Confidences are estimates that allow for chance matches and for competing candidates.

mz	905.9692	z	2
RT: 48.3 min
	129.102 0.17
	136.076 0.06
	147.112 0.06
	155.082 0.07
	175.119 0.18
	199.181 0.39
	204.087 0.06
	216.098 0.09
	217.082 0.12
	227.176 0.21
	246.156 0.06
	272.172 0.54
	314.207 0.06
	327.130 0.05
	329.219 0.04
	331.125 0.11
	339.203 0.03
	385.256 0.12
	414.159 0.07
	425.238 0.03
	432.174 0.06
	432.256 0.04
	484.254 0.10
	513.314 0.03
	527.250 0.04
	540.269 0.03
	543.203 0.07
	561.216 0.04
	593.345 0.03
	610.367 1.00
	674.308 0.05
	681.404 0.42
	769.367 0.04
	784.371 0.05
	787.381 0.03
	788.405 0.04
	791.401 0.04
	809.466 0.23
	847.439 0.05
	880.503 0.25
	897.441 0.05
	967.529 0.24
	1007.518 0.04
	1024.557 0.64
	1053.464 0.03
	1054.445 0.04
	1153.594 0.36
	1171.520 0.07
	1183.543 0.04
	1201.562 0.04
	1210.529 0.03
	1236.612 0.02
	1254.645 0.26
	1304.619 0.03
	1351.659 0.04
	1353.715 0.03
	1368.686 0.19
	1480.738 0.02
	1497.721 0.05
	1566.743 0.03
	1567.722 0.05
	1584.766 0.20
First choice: LISENTEGSAQAPQLPR (99%)
Molecular formula: C76H127N23O28; Calculated mass: 1809.9221 Da; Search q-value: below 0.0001; Source protein: Mitogen-activated protein kinase kinase kinase kinase 5 (Map4k5, Q8BPM2); Order taken from the database: none
Peak assignments:
y1 175.119
a2 199.181
int. NT 216.098
int. SE 217.082
b2 227.176
y2 272.172
b3 314.207
int. SEN 331.125
int. PQL 339.203
y3 385.256
b4-H2O 425.238
int. SENT 432.174
y4 513.314
b5-NH3 540.269
y5-NH3 593.345
y5 610.367
y6 681.404
b7-H2O 769.367
y15-NH3++ 784.371
b7 787.381
y7 809.466
y8 880.503
y9 967.529
y10-NH3 1007.518
y10 1024.557
y11 1153.594
b12-H2O 1183.543
b12 1201.562
y12 1254.645
y13-NH3 1351.659
y13 1368.686
y14 1497.721
y15-H2O 1566.743
y15-NH3 1567.722
y15 1584.766

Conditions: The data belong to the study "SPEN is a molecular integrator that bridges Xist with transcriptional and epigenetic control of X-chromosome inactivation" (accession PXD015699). Taxon: Mus musculus. Experimental condition: material: nuclear extract; extract: GFP-trap immunoprecipitate. Cleavage enzyme: trypsin. Instrument: Q Exactive HF-X; fragmentation: HCD.